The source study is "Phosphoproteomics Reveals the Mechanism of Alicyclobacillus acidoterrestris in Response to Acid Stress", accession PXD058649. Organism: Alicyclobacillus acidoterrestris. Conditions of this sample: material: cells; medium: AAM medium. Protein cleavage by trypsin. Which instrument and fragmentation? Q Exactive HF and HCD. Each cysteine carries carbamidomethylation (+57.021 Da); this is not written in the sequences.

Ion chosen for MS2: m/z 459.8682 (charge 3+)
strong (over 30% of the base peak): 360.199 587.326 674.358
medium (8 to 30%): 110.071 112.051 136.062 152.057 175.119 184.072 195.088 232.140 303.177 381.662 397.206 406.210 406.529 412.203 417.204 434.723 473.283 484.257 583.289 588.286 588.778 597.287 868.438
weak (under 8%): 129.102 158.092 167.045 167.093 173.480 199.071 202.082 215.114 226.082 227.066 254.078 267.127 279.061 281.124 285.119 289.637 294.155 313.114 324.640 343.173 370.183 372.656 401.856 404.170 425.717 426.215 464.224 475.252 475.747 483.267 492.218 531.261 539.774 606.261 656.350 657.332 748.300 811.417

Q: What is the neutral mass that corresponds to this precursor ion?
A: Applying (m/z − 1.00728) × 3 yields 1376.583 Da.

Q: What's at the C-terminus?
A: It is arginine (R).

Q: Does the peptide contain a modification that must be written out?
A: Affirmative: phosphorylation on S2.

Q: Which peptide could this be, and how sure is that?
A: {"NS[Phospho]EVGHSNIGAGR": 0.99}

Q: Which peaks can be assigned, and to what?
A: 175.119 y1; 232.140 y2; 303.177 y3; 360.199 y4; 473.283 y5; 587.326 y6; 674.358 y7; 811.417 y8; 406.210 y8++; 868.438 y9; 434.723 y9++; 484.257 y10++; 158.092 y1-NH3; 215.114 y2-NH3; 343.173 y4-NH3; 656.350 y7-H2O; 657.332 y7-NH3; 397.206 y8-H2O++; 425.717 y9-H2O++; 475.252 y10-H2O++; 475.747 y10-NH3++; 539.774 y11-H2O++; 583.289 y12-H3PO4++; 184.072 b2-H3PO4; 313.114 b3-H3PO4; 606.261 b6-H3PO4; 404.170 b8-H3PO4++; 167.093 internal GH-CO; 195.088 internal GH; 202.082 internal SN; 294.155 internal VGH; 110.071 H immonium

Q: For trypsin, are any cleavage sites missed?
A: There are none.

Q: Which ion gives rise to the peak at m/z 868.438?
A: m/z 868.438, ion y9, the last 9 residues (GHSNIGAGR), charge 1+.

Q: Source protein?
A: 2,3-bisphosphoglycerate-independent phosphoglycerate mutase (gpmI, T0D0V9), residues 73 to 85.

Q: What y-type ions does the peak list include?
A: y1, y2, y3, y4, y5, y6, y7, y8, y9 and y10.